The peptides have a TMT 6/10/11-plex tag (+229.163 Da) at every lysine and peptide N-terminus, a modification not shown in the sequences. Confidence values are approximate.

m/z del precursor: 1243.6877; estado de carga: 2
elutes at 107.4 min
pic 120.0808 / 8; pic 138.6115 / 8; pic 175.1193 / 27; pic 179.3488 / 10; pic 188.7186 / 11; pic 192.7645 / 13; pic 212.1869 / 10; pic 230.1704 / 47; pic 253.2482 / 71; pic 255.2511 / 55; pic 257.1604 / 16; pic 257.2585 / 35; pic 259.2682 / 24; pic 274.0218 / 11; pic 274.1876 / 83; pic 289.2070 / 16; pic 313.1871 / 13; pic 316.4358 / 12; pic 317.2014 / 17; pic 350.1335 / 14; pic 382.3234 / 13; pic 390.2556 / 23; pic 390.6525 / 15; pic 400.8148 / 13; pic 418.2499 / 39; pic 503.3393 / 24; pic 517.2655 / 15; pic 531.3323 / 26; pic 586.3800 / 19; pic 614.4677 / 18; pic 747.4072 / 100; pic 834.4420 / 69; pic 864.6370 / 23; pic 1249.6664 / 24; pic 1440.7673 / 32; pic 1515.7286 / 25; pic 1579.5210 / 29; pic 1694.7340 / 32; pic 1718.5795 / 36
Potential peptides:
1) STLTDSLVAAAGIIAQEVAGDVR	strong
PTMs: only the fixed ones; Molecular formula: C104[13C]4H185N28[15N]O37; Error: +0.7 ppm; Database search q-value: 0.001; Observed mass: 2485.361 Da; Residues the ladder does not order: T4-D5, L7-V8, A9-V18, A19-D21
Identified fragments: 175.1193 y1, 274.1876 y2, 517.2655 y5, 1440.7673 y15, 317.2014 b1, 418.2499 b2, 531.3323 b3, 747.4072 b5, 834.4420 b6, 257.1604 y2-17, 289.2070 a1, 390.2556 a2, 503.3393 a3, 313.1871 IAQ internal, 230.1704 intact tag

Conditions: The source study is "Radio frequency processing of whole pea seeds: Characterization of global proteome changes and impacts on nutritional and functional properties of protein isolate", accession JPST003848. The specimen is from Lathyrus oleraceus subsp. oleraceus. Sample conditions: material: seed protein isolate. Cleavage enzyme: trypsin. The peptides were measured on Q Exactive.